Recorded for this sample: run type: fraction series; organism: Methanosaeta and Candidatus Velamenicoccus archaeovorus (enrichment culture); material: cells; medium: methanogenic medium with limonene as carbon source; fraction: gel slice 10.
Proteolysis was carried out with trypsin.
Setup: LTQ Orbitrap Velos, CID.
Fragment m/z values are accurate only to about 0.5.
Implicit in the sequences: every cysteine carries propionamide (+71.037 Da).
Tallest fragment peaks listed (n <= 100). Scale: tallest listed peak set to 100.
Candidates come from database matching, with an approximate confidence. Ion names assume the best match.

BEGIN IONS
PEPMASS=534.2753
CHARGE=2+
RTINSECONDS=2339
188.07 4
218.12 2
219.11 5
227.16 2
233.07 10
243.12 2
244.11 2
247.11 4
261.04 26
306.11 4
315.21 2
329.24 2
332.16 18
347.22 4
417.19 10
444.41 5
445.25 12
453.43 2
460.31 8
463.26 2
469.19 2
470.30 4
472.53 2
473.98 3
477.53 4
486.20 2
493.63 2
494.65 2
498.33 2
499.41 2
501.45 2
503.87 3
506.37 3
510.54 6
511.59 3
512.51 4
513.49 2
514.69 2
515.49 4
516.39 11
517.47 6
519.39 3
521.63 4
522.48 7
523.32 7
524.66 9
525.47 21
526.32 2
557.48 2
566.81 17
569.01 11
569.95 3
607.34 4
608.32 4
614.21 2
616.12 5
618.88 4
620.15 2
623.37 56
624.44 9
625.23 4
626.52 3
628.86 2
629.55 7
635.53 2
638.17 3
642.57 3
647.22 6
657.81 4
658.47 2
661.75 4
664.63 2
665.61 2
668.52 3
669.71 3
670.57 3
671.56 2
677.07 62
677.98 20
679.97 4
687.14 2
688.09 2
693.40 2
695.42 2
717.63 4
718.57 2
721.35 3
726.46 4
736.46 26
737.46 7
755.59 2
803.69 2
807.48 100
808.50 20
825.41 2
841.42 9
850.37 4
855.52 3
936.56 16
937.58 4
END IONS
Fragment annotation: y2 (218.12); a2 (233.07); b2 (261.04); y3-H2O (329.24); b3 (332.16); y3 (347.22); b4 (445.25); y4 (460.31); precursor-H2O^2+ (525.47); b5 (608.32); y5 (623.37); y5 M+1 (624.44); a6 (693.40); b6 (721.35); y6 (736.46); y6 M+1 (737.46); y7 (807.48); y7 M+1 (808.50); b7 (850.37); y8 (936.56); y8 M+1 (937.58)
Best candidate: MEAIYLEAK [99%]
Modifications: none
Elemental formula: C48H78N10O15S
Order taken from the database: A8-K9